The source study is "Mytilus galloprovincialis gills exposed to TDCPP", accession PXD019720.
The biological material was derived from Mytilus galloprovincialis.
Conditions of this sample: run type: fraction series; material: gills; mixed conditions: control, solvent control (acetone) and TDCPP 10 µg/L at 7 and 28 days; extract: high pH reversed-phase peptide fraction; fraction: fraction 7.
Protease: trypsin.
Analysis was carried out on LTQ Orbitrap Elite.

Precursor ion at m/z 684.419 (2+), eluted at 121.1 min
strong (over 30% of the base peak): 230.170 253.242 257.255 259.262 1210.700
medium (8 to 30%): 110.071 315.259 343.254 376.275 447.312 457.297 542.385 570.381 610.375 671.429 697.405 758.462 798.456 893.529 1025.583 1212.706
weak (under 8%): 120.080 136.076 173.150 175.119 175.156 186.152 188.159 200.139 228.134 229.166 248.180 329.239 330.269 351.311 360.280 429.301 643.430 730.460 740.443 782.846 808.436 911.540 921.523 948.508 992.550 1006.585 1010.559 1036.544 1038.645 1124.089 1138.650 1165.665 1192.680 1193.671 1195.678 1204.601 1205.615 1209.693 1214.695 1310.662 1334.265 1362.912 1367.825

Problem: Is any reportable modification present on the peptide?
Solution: Yes, it is modified: a TMT 6/10/11-plex tag on the N-terminus and a TMT 6/10/11-plex tag on K8.

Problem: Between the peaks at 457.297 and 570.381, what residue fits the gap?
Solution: With a residue mass of 113.084, leucine or isoleucine (L/I) matches the gap of 113.084.

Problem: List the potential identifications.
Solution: (tmt)-LNLTSYAK(tmt)
P(correct): 99%

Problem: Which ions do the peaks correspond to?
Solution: [(376.275, "y1"), (447.312, "y2"), (610.375, "y3"), (697.405, "y4"), (798.456, "y5"), (911.540, "y6"), (1025.583, "y7"), (343.254, "b1"), (457.297, "b2"), (570.381, "b3"), (671.429, "b4"), (758.462, "b5"), (921.523, "b6"), (893.529, "y6-H2O"), (740.443, "b5-H2O"), (315.259, "a1"), (429.301, "a2"), (542.385, "a3"), (643.430, "a4"), (730.460, "a5"), (1367.825, "precursor"), (136.076, "Y immonium"), (230.170, "whole tag")]

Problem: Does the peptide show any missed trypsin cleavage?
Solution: Count: 0.

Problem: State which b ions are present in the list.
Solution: b1, b2, b3, b4, b5 and b6.

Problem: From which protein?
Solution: Doublecortin domain-containing protein (MGAL_10B029054, A0A8B6DSZ8), residues 355 to 362 (shared; other genes: 1).